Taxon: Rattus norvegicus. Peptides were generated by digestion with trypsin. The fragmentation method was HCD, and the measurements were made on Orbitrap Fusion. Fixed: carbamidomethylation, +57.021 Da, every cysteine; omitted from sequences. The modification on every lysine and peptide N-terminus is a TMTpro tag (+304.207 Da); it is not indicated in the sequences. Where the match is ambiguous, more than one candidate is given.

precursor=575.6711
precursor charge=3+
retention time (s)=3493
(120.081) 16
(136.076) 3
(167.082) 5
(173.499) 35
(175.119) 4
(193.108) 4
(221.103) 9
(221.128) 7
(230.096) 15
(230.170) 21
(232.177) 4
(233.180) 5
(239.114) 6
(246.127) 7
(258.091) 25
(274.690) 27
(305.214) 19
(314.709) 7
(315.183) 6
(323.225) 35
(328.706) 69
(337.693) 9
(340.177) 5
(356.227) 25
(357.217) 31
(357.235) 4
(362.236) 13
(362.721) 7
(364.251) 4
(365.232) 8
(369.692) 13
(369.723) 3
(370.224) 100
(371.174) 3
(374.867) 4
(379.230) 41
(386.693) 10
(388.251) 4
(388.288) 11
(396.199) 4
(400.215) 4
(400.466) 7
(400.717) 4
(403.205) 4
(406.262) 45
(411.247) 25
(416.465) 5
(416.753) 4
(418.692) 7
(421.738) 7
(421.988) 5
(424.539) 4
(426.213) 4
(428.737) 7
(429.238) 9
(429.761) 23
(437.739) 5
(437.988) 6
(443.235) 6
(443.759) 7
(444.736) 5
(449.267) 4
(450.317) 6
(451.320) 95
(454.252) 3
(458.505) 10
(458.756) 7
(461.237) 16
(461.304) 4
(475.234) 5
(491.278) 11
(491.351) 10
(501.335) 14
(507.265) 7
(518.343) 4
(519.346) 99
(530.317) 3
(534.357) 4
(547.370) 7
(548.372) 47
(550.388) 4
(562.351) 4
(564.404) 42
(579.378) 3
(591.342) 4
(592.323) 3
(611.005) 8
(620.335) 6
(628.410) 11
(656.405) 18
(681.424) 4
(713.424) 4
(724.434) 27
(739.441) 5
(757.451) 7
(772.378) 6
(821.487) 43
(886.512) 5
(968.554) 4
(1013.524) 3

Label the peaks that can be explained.
370.224 b4-H2O^2, 519.346 b2, 451.320 y1, 328.706 b3^2, 406.262 b1, 821.487 y4, 564.404 y2, 379.230 b4^2, 724.434 y3, 258.091 int PC, 411.247 y4^2, 305.214 tag ion, 656.405 b3, 120.081 immonium F, 230.096 int PC-CO, 501.335 b2-H2O, 628.410 a3, 491.351 a2, 221.103 int HT-H2O, 362.721 y3^2, 757.451 b4, 443.759 b5-H2O^2, 239.114 int HT, 739.441 b4-H2O, 886.512 b5-H2O, 968.554 y5, 371.174 int PCL

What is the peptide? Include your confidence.
  TIHTFPCLK	0.99

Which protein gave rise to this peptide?
Similar to paraneoplastic antigen (Predicted) (Cdr2l, A6HKM0), residues 154 to 162.